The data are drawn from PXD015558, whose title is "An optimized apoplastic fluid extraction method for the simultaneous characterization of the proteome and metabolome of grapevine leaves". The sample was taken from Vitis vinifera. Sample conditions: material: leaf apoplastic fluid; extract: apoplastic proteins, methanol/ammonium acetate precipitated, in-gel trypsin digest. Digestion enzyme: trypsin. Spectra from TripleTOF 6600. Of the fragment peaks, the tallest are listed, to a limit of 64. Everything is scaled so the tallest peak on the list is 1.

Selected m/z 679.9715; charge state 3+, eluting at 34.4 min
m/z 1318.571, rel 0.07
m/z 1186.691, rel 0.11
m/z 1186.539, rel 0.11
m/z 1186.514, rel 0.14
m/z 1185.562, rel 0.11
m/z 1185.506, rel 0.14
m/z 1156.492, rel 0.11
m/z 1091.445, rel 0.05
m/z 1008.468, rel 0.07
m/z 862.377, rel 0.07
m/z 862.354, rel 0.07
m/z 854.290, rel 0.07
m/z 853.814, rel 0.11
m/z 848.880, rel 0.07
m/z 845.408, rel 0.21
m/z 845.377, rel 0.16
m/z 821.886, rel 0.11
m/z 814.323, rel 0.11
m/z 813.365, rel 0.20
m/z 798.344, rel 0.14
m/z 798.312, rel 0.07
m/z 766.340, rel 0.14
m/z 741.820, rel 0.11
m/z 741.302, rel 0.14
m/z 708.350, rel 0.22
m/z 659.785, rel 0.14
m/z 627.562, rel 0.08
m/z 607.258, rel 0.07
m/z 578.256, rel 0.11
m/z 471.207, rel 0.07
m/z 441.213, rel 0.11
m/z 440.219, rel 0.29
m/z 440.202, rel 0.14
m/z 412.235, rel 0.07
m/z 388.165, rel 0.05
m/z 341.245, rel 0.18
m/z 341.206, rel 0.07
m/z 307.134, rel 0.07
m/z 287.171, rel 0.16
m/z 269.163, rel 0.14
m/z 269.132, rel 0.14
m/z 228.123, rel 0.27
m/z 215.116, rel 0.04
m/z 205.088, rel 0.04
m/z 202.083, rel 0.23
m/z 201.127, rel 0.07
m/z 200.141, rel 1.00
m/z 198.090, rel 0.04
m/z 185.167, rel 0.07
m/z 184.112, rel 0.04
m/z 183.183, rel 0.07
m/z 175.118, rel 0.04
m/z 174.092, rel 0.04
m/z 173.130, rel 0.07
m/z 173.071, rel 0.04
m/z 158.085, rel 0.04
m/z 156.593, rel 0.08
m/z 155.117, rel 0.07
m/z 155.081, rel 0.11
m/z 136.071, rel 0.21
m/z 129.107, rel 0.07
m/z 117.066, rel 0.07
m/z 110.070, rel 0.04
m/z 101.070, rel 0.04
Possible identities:
1) GGSLQNYYM[+15.9949]YHGGTNFGR: 99%
Modifications: oxidation on M9
Chemical formula: C89H124N26O28S
Bond coverage: 9 of 17
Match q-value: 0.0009
Assigned peaks: 175.12 (y1), 708.35 (y7), 845.41 (y8), 1008.47 (y9), 578.26 (y10(2+)), 1318.57 (y11), 659.79 (y11(2+)), 798.34 (y13(2+)), 862.38 (y14(2+)), 202.08 (b3), 215.12 (y2-NH3), 766.34 (y13-CH4SO(2+)), 174.09 (a3), 101.07 (Q immonium), 110.07 (H immonium)